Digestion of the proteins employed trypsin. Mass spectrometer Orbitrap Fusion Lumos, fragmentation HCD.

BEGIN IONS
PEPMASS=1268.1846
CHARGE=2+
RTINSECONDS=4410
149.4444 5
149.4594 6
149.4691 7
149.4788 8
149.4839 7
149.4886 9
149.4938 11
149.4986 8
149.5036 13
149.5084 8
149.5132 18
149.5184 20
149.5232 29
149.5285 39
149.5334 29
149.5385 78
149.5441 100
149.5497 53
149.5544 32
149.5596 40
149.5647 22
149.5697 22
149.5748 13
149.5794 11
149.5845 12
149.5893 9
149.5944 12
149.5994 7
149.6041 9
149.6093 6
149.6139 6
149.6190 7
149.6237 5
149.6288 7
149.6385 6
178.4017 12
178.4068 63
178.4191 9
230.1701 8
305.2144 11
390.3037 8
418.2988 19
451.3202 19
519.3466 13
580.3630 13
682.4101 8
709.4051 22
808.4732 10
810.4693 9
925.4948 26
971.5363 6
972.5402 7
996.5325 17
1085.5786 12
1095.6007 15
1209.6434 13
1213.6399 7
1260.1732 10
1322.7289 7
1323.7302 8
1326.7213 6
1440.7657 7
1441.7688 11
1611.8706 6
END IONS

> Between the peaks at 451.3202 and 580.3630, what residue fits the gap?
For a gap of 129.0428, the match is glutamate (E), with residue mass 129.0426.

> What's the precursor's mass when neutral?
Multiplying (m/z − 1.00728) by 2 gives a neutral mass of 2534.355 Da.

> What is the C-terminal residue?
Lysine, i.e. K.

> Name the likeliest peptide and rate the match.
(+304.21)-LTYQDAVNLQNYVEEK(+304.21)
Reliability: almost certain

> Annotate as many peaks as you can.
451.32 y1, 580.36 y2, 709.41 y3, 808.47 y4, 971.54 y5, 1085.58 y6, 1213.64 y7, 1326.72 y8, 1440.77 y9, 418.30 b1, 519.35 b2, 682.41 b3, 810.47 b4, 925.49 b5, 996.53 b6, 1095.60 b7, 1209.64 b8, 1322.73 b9, 390.30 a1, 305.21 intact tag, 1323.73 b9 M+1, 1441.77 y9 M+1

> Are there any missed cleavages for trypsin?
No missed sites.